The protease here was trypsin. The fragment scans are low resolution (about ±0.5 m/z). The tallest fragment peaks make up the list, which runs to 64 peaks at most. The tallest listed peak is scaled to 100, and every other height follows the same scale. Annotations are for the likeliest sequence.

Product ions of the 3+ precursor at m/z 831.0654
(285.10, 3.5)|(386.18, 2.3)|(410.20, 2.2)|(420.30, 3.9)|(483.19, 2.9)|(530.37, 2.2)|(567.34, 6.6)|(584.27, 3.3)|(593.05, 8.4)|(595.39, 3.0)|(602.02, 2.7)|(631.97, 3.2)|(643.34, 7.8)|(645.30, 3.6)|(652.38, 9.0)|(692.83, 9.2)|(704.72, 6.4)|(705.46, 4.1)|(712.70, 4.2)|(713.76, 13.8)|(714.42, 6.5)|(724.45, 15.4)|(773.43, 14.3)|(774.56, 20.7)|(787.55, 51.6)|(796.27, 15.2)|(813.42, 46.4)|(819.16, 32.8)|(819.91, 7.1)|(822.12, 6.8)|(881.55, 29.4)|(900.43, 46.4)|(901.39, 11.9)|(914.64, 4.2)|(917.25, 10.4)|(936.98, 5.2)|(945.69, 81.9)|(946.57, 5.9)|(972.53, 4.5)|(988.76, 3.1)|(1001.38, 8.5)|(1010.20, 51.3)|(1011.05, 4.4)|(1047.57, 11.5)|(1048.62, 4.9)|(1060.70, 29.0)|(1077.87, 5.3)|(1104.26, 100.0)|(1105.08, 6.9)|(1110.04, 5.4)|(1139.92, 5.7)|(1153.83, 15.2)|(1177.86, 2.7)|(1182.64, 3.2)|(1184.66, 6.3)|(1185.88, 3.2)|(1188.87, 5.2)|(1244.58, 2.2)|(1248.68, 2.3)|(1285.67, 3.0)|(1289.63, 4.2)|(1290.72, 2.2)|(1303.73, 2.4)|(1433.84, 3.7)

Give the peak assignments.
  285.10 b3
  530.37 y4
  584.27 b6-H2O
  593.05 y9^2+
  692.83 y11^2+
  713.76 b14-H2O^2+
  774.56 y12^2+
  787.55 b15-H2O^2+
  796.27 b15^2+
  813.42 b9-H2O
  881.55 y14^2+
  900.43 y7
  901.39 y7 13C
  917.25 y15^2+
  945.69 y16^2+
  1001.38 y17-H2O^2+ or y17-NH3^2+
  1010.20 y17^2+
  1047.57 y8
  1048.62 y8 13C
  1060.70 y18^2+
  1104.26 y19^2+
  1153.83 y20^2+
  1184.66 y9
  1285.67 y10
  1289.63 b13-H2O
  1290.72 b13-H2O 13C

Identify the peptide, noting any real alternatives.
  QGVSTEGATIYVTHFPC(+57.02)LNC(+57.02)TK(+8.01) 0.99

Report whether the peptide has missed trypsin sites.
Zero missed sites.

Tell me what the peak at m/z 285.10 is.
m/z 285.10, ion b3, the first 3 residues (QGV), charge 1+.

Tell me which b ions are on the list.
b3 and b15.

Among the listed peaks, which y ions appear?
y4, y7, y8, y9, y10, y11, y12, y14, y15, y16, y17, y18, y19 and y20.